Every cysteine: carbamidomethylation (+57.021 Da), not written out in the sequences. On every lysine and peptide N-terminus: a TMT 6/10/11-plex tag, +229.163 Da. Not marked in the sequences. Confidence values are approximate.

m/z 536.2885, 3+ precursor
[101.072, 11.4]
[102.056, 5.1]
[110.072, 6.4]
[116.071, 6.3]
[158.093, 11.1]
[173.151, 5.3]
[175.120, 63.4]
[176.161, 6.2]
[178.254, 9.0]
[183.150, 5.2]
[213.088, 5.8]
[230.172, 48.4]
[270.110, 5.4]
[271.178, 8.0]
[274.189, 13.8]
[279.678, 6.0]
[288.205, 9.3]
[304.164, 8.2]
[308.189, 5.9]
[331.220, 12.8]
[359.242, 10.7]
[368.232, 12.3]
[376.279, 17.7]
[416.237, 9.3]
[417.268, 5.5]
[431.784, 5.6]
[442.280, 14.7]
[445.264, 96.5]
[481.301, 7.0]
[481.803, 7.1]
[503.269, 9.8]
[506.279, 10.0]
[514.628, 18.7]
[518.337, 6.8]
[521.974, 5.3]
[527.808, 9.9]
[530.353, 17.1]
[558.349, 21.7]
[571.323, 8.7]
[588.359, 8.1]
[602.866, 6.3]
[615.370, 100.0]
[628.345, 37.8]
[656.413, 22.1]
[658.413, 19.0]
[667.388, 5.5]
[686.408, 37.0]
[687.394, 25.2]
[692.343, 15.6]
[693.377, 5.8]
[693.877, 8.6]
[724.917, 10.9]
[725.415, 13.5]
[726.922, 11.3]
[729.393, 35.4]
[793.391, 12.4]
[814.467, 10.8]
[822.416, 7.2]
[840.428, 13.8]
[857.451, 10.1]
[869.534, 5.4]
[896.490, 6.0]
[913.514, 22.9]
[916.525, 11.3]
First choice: TNLGAQTGEM[+15.9949]ALR, 0.99
Molecular formula: C63[13C]4H116N19[15N]O23S
Theoretical neutral mass: 1605.8347 Da
Error: +5.5 ppm
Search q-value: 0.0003
Neutral mass: 1605.844 Da
Cleavage: one end was not made by the enzyme
Residues whose order the peaks leave open: G8-E9
Peak assignments: 615.370: b4, 445.264: b2, 175.120: y1, 230.172: tag ion, 628.345: y6-CH4SO, 686.408: b5, 729.393: y7-CH4SO, 558.349: b3, 658.413: a5, 530.353: a3, 692.343: y6, 442.280: y4-CH4SO, 331.220: b1, 793.391: y7, 101.072: imm Q, 158.093: y1-NH3, 814.467: b6, 359.242: y3, 857.451: y8-CH4SO, 506.279: y4, 288.205: y2, 571.323: y5-CH4SO, 271.178: y2-NH3, 417.268: a2, 102.056: imm E

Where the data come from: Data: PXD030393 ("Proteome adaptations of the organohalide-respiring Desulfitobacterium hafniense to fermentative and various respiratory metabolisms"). Sample organism: Desulfitobacterium hafniense DCB-2. Experimental condition: strain: DCB-2; material: cells; extract: OFF-Gel peptide fraction; fraction: 07. The peptides result from digestion with trypsin. Mass spectrometer Orbitrap Fusion Lumos, fragmentation HCD.